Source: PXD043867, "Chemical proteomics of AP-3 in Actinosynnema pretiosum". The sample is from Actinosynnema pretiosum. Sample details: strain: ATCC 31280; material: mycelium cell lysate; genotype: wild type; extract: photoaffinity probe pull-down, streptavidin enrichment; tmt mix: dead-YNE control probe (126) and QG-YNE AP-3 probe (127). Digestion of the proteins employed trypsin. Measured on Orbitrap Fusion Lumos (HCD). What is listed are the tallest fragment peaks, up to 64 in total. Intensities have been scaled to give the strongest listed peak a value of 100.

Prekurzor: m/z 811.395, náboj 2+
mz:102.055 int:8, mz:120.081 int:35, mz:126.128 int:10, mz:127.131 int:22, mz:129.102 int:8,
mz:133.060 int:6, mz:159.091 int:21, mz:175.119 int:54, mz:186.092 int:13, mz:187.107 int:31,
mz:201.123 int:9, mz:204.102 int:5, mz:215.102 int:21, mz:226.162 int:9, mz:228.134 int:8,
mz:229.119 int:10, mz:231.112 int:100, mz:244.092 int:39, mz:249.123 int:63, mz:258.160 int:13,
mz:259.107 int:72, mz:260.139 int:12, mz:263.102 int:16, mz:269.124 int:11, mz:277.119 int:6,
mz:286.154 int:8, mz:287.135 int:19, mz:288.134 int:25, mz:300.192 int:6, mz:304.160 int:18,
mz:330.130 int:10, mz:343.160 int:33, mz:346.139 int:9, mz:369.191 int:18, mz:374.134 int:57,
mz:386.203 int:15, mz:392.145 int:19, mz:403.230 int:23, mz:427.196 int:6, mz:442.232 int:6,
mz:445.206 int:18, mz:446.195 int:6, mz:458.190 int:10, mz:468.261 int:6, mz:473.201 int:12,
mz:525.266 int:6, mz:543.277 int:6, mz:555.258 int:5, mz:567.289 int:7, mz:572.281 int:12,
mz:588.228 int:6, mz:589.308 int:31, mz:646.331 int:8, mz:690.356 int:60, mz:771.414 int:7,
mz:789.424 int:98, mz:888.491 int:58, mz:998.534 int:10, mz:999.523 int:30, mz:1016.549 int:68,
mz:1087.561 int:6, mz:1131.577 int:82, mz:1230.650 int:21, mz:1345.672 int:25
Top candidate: EFDVDQVVTWVER [very high, 99%]
PTMs: none; Formula: C73H108N18O24; Monoisotopic mass: 1620.7784 Da; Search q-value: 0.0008; Source protein: Pyrophosphate--fructose 6-phosphate 1-phosphotransferase (pfp, A0AA45R7N1); Position in protein: 195-207; Organism: Actinosynnema pretiosum; Order not fixed by the main ion series: E1-F2
Peak identities: y6 = 789.424, y9 = 1131.577, b2-H2O = 259.107, y8 = 1016.549, a2 = 249.123, y5 = 690.356, y7 = 888.491, b3-H2O = 374.134, y1 = 175.119, DQ internal = 244.092, imm. F = 120.081, VDQ internal = 343.160, DV-CO internal = 187.107, y4 = 589.308, y8-NH3 = 999.523, y11 = 1345.672, TW internal = 288.134, y3 = 403.230, DV internal = 215.102, imm. W = 159.091, y10 = 1230.650, b3 = 392.145, y2-NH3 = 287.135, y2 = 304.160, FD internal = 263.102, y3-NH3 = 386.203, b4-H2O = 473.201, y4-NH3 = 572.281, TW-CO internal = 260.139, VE internal = 229.119, y8-H2O = 998.534, DVD internal = 330.130, DVDQ internal = 458.190, VT internal = 201.123, a1 = 102.055, y2-H2O = 286.154, QV internal = 228.134, y6-H2O = 771.414, VDQV internal = 442.232, b5-H2O = 588.228, b2 = 277.119, VVT internal = 300.192